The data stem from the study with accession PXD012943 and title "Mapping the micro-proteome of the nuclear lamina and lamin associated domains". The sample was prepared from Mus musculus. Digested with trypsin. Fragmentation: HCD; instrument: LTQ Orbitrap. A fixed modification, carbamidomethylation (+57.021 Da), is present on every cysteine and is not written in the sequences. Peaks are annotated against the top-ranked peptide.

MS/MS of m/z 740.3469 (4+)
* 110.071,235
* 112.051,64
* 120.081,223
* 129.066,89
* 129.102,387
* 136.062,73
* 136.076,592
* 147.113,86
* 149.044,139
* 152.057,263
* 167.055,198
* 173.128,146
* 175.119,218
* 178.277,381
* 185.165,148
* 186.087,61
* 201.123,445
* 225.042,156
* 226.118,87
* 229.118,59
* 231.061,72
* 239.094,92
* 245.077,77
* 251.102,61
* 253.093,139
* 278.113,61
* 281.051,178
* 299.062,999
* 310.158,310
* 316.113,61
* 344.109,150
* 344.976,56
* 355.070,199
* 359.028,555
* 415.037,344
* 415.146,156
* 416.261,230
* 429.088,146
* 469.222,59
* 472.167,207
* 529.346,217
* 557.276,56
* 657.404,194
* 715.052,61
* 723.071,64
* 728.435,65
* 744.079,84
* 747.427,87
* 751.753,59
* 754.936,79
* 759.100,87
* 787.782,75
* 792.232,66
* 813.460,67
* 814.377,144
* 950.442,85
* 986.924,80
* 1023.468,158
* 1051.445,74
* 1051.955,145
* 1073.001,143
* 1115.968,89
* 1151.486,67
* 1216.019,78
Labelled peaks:
175.119 y1
416.261 y3
529.346 y4
557.276 b5
657.404 y5
728.435 y6
814.377 b7
986.924 b16^2+
1023.468 y16^2+
1051.445 b17^2+
1051.955 b17^2+ iso1
1073.001 y17^2+
1115.968 b18^2+
1151.486 b19^2+
Top hit: GRQSQQEVEEEEREEEEEAQIIQR (confidence 90%)
Mods: none
Precursor mass error: -0.5 ppm
Matched intensity: 18%
Bond coverage: 10 of 23
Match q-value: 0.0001
Source protein: Something about silencing protein 10 (Utp3, Q9JI13)
Observed mass: 2957.358 Da